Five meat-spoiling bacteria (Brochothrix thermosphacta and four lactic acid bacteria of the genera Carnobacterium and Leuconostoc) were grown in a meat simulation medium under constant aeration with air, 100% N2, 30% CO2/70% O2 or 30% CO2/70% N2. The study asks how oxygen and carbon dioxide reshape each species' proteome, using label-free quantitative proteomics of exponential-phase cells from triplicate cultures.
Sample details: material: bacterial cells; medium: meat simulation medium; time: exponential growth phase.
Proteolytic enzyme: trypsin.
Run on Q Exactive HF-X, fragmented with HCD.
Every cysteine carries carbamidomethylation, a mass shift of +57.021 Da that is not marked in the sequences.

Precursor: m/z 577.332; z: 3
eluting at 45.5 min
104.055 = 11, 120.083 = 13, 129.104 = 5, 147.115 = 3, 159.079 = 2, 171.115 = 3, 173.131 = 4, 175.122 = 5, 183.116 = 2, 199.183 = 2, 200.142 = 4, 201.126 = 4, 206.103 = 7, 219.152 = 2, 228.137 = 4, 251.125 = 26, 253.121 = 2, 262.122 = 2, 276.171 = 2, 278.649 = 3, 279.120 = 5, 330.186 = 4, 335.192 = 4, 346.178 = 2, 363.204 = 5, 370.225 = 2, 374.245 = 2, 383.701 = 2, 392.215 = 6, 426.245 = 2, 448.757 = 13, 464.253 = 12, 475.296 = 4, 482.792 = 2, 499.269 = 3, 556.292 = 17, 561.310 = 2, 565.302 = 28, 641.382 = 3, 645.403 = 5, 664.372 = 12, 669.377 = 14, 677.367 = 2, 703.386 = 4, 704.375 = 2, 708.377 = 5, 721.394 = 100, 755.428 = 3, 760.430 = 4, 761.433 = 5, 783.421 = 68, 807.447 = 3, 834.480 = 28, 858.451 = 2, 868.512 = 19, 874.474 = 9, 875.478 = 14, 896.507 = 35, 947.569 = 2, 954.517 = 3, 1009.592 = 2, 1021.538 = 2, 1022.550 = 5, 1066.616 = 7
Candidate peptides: {"RVNEGLNIIGVTTSTR": "99%"}
Protein: Ribose-5-phosphate isomerase A (rpiA, A0A5E9H5K3) | Observed mass: 1728.974 Da | Order not fixed by the main ion series: R1-N3
Fragment assignments: y_1 = 175.122 | y_2 = 276.171 | y_3 = 363.204 | y_4 = 464.253 | y_5 = 565.302 | y_6 = 664.372 | y_7 = 721.394 | y_8 = 834.480 | y_9 = 947.569 | b_3 = 370.225 | b_4 = 499.269 | b_5 = 556.292 | b_5++ = 278.649 | b_6 = 669.377 | b_6++ = 335.192 | b_7 = 783.421 | b_7++ = 392.215 | b_8 = 896.507 | b_8++ = 448.757 | b_9 = 1009.592 | b_10 = 1066.616 | y_3-NH3 = 346.178 | y_7-H2O = 703.386 | b_2-NH3++ = 120.083 | b_7-NH3++ = 383.701 | a_6 = 641.382 | a_7 = 755.428 | a_8 = 868.512 | GL internal = 171.115 | VT-CO internal = 173.131 | VT-H2O internal = 183.116 | LN-CO internal = 200.142 | VT internal = 201.126 | LN internal = 228.137
Apparently also in the isolation window: MFNDGLTNLK (2+), giving y_1 = 147.115 | b_2 = 279.120 | y_3 = 374.245 | y_4 = 475.296 | y_6 = 645.403 | y_7 = 760.430 | y_8 = 874.474